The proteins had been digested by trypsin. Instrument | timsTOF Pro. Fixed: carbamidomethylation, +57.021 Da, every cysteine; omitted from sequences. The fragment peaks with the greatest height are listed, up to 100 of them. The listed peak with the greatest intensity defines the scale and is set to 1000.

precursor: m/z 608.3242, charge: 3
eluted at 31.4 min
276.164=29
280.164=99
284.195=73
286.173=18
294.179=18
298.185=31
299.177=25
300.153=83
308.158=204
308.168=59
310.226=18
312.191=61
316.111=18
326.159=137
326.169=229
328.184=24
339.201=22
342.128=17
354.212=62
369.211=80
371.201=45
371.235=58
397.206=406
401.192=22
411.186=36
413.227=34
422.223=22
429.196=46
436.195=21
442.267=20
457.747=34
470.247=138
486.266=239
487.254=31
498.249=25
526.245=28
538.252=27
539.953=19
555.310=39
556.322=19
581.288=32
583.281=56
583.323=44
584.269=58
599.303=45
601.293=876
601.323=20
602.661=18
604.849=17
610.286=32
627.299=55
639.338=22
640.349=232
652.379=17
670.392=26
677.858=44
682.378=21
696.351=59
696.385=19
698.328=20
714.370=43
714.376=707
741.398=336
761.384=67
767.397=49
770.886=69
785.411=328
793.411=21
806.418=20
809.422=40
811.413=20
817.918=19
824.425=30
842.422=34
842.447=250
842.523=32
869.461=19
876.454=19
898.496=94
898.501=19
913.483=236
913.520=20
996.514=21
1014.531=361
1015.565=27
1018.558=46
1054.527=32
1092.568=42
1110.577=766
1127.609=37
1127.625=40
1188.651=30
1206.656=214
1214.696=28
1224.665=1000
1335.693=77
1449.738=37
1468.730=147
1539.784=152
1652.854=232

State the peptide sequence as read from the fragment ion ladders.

The precursor sits at m/z 608.3242 with charge 3+, so the neutral mass is 1821.951 Da.

Series: y; read from: C-terminus; start: water plus a proton (19.018):
y2 276.164: +257.146 = a gap that could be E + K, or R + T
y3 413.227: +137.063 = H
y4 470.247: +57.020 = G
y5 583.323: +113.076 = L/I
y6 640.349: +57.026 = G
y7 741.398: +101.049 = T
y8 842.447: +101.049 = T
y9 913.483: +71.036 = A
y10 1014.531: +101.048 = T
y11 1127.625: +113.094 = L/I
y12 1224.665: +97.040 = P
y14 1468.730: +244.065 = a gap that could be D + E
y15 1539.784: +71.054 = A
y16 1652.854: +113.070 = L/I
How far from the last y ion to MH+? 170.10 = a gap that could be A + V, or G + L/I

The b ions, taken from the N-terminus, build up from a proton (1.007):
b ion 284.195: +283.188 = an unresolved gap
b ion 599.303: +315.108 = a gap that could be E + W
b ion 696.351: +97.048 = P

Partial sequence: <gap 170.10>LA<gap 244.065>PLTATTGLGH<gap 257.146>. Read L as L or I.

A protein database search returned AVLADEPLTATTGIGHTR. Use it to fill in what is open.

Gap 170.10 -> AV (170.106)
Gap 244.065 -> DE (244.070)
Gap 257.146 -> TR (257.149)
Whole peptide: calculated 1821.958 Da, measured 1821.951.

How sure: high
Explained peaks:
- 276.164: y2
- 413.227: y3
- 470.247: y4
- 583.323: y5
- 640.349: y6
- 741.398: y7
- 371.201: y7++
- 842.447: y8
- 913.483: y9
- 1014.531: y10
- 1127.625: y11
- 1224.665: y12
- 1468.730: y14
- 1539.784: y15
- 1652.854: y16
- 876.454: y17++
- 284.195: b3
- 599.303: b6
- 696.351: b7
- 824.425: y8-H2O
- 996.514: y10-H2O
- 1110.577: y11-NH3
- 555.310: y11-H2O++
- 1206.656: y12-H2O
- 761.384: y15-H2O++
- 817.918: y16-H2O++
- 581.288: b6-H2O
- 1335.693: b14-H2O
- 602.661: prec-NH3+++
- 286.173: internal LTA
- 294.179: internal PLT-H2O
- 300.153: internal LAD
- 308.168: internal IGH
- 312.191: internal PLT
- 316.111: internal ADE
- 342.128: internal DEP
- 429.196: internal LADE